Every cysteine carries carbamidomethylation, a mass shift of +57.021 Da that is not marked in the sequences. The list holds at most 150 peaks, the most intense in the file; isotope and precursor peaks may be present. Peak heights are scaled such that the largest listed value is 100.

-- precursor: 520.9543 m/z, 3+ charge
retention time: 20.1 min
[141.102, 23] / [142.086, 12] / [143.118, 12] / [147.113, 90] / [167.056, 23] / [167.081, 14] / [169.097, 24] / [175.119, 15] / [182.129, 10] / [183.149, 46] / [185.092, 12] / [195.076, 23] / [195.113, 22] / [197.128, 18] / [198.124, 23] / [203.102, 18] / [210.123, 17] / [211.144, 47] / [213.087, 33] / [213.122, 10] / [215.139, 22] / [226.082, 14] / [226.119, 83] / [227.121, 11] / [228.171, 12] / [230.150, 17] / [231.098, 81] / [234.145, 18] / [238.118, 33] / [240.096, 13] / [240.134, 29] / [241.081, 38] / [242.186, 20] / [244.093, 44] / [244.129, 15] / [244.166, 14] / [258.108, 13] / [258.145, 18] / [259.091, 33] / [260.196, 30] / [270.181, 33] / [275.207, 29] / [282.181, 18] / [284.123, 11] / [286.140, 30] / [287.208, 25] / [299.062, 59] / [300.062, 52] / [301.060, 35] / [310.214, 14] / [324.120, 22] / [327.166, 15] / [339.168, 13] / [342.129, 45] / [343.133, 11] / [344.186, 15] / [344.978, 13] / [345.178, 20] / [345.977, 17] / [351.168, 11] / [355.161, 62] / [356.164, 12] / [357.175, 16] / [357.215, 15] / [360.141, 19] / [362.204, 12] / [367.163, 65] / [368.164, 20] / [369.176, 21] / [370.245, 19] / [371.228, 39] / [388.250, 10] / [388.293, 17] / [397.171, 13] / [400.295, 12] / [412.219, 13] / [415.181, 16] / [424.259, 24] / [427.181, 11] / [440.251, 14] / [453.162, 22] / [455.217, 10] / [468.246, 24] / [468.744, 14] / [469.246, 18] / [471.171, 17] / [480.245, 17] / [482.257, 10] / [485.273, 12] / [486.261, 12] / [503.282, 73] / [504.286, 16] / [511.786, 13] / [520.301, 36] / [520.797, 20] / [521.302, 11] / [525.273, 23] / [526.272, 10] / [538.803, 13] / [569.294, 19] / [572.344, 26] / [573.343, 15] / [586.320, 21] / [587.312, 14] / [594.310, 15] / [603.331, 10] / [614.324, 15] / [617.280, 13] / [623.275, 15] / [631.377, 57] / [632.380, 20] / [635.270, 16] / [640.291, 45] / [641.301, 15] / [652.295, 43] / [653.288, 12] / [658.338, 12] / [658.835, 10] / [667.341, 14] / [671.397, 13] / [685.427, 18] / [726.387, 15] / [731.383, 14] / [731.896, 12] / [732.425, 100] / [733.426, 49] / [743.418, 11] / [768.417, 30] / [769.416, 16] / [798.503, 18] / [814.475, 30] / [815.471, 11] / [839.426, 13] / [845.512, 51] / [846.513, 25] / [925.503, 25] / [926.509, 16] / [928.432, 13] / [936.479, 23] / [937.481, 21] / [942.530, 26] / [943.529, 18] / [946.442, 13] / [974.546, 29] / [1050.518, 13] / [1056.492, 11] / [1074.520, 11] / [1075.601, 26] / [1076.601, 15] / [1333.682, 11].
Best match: VKEETELTKDQLK, probability 0.99
Elemental formula: C67H117N17O25
Assigned peaks: 147.113 [y1+]; 260.196 [y2+]; 388.250 [y3+]; 503.282 [y4+]; 631.377 [y5+]; 732.425 [y6+]; 845.512 [y7+]; 974.546 [y8+]; 1075.601 [y9+]; 1333.682 [y11+]; 667.341 [y11++]; 731.383 [y12++]; 228.171 [b2+]; 357.215 [b3+]; 486.261 [b4+]; 587.312 [b5+]; 242.186 [y2-H2O+]; 370.245 [y3-H2O+]; 371.228 [y3-NH3+]; 485.273 [y4-H2O+]; 594.310 [y10-NH3++]; 658.338 [y11-H2O++]; 211.144 [b2-NH3+]; 468.246 [b4-H2O+]; 569.294 [b5-H2O+]; 327.166 [internal TKD-H2O]; 342.129 [internal EET-H2O]; 345.178 [internal TKD]; 357.175 [internal DQL]; 360.141 [internal EET]; 343.133 [internal EET-H2O isotope]; 504.286 [y4+ isotope]; 632.380 [y5+ isotope]; 658.835 [y11-H2O++ isotope]; 733.426 [y6+ isotope]; 846.513 [y7+ isotope]; 1076.601 [y9+ isotope]

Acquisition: Species sampled: Madurella mycetomatis. Sample conditions: strain: MM55; material: mycelia; treatment: iron limitation; time: 7 days; medium: iron-deplete yeast nitrogen base with glucose and glutamine, pH 6.5; extract: SDS lysate, FASP tryptic digest. Proteins were proteolysed with trypsin. The fragmentation method was HCD, and the measurements were made on Q Exactive.